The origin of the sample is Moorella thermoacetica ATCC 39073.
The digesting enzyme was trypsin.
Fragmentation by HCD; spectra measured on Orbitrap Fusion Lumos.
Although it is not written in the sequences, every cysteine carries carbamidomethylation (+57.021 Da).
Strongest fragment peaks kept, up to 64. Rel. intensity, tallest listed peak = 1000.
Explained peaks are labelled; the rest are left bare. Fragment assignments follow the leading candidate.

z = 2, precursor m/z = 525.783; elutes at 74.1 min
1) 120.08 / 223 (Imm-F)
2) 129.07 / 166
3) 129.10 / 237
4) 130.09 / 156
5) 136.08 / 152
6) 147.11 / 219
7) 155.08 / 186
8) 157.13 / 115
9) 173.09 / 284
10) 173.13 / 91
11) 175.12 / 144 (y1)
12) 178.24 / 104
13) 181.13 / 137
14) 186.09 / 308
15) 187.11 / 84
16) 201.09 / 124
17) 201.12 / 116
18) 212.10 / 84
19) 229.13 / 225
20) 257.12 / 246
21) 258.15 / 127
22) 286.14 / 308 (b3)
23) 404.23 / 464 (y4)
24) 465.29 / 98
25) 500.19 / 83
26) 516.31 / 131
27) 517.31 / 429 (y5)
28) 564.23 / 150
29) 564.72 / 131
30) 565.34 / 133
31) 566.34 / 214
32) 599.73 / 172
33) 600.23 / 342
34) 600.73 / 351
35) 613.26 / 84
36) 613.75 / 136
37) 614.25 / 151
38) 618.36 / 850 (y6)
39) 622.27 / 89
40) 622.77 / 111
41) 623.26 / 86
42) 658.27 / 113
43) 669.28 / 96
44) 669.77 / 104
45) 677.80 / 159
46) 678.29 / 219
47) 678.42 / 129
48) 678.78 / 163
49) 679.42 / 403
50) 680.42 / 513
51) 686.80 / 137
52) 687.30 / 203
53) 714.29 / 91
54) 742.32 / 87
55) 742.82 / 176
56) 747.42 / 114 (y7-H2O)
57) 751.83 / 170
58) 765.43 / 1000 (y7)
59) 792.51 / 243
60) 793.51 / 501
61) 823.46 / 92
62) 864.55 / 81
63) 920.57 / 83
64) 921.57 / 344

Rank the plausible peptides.
DGLFTLGATR
Est. probability: 0.99
Other possibilities: nothing close
Apparently also in the isolation window: GAGAILTFGIK, 2+, precursor 524.31. Ions: 129.07 b2, 147.11 y1, 186.09 b3, 257.12 b4, 565.34 y5, 678.42 y6